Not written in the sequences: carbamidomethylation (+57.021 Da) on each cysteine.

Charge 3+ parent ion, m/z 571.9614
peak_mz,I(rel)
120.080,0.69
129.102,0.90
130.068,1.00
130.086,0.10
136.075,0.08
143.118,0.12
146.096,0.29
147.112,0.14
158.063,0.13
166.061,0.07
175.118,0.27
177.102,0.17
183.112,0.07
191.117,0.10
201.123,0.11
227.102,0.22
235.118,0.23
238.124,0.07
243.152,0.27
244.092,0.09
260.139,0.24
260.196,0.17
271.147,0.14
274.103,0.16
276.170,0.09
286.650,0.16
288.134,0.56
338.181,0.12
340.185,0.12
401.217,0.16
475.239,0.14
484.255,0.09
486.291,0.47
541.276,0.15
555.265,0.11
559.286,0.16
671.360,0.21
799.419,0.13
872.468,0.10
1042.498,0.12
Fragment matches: y(1)+ +R = 175.118 | y(2)+ +Y = 338.181 | y(3)+ +H = 475.239 | y(3)++ = 238.124 | y(4)++ +P = 286.650 | y(5)+ +V = 671.360 | y(6)+ +Q = 799.419 | y(8)+ +NE = 1042.498 | b(2)+ +[+26.0157]-FN = 288.134 | b(3)+ +L = 401.217 | b(5)+ +TG = 559.286 | y(4)-NH3+ = 555.265 | b(4)-H2O+ = 484.255 | b(5)-H2O+ = 541.276 | a(1)+ = 146.096 | a(2)+ = 260.139 | int. PH = 235.118 | int. NE = 244.092 | imm(F) = 120.080 | imm(Y) = 136.075
Suggested sequence: [+26.0157]-FNLTGLNEQVPHYR
Posterior probability: 90%
Other contenders: -
PTMs: an acetaldehyde adduct on the N-terminus
Theoretical neutral mass: 1712.8635 Da
Precursor error: -0.6 ppm
Explained intensity: 47%
Cleavages seen: 10 of 13
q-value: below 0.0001
Source protein: Casein kinase II subunit beta (CSNK2B, P67870)
Position in protein: 34-47
Protein's organism: Homo sapiens
Precursor neutral mass: 1712.862 Da

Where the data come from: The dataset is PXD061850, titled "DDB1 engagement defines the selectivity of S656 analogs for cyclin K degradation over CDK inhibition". Organism: Homo sapiens. Sample conditions: strain: OCI-AML5; material: cells. The protease here was trypsin. Tandem mass spectra were obtained on Q Exactive HF by means of HCD fragmentation.